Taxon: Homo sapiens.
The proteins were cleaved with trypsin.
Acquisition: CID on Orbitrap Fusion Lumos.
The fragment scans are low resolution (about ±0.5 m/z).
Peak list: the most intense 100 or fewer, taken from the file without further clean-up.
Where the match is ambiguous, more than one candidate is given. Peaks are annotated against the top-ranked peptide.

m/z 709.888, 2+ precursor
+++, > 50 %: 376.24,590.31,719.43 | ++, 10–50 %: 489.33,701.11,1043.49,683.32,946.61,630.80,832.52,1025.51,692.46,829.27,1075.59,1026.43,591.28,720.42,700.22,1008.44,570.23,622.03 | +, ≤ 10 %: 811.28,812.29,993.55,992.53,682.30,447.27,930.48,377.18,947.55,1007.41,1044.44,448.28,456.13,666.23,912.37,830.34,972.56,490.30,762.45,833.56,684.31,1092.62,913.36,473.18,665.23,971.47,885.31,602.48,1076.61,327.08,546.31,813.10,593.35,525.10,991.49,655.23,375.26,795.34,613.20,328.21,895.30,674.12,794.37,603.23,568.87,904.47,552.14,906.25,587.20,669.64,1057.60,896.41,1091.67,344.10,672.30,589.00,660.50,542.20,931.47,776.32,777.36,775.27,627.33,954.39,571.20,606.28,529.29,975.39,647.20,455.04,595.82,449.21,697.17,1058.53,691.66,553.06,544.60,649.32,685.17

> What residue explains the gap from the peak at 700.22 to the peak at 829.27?
The residue mass of glutamate (E) is 129.04, which matches the gap of 129.05.

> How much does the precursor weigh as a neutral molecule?
The calculation (m/z − 1.00728) × 2 returns 1417.761 Da.

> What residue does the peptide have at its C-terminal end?
Lysine, symbol K.

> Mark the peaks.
[(376.24, "y1"), (489.33, "y2"), (590.31, "y3"), (719.43, "y4"), (832.52, "y5"), (946.61, "y6"), (1075.59, "y7"), (630.80, "y9 2+"), (344.10, "b4"), (473.18, "b5"), (587.20, "b6"), (700.22, "b7"), (829.27, "b8"), (930.48, "b9"), (1043.49, "b10"), (1057.60, "y7-H2O"), (327.08, "b4-NH3"), (456.13, "b5-NH3"), (570.23, "b6-NH3"), (682.30, "b7-H2O"), (683.32, "b7-NH3"), (811.28, "b8-H2O"), (912.37, "b9-H2O"), (1025.51, "b10-H2O"), (701.11, "parent-H2O 2+"), (377.18, "y1 M+1"), (490.30, "y2 M+1"), (571.20, "b6-NH3 M+1"), (591.28, "y3 M+1"), (684.31, "b7-NH3 M+1"), (720.42, "y4 M+1"), (830.34, "b8 M+1"), (833.56, "y5 M+1"), (931.47, "b9 M+1"), (947.55, "y6 M+1"), (1044.44, "b10 M+1"), (1076.61, "y7 M+1")]

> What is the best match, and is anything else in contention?
SAGQENLETLK(tmt)
Estimated confidence: 99%

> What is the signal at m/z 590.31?
Ion: y3. m/z: 590.31. Corresponds to the last 3 residues (TLK), charge 1+.

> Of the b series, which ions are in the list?
b4, b5, b6, b7, b8, b9 and b10.

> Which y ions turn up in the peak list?
y1, y2, y3, y4, y5, y6, y7 and y9.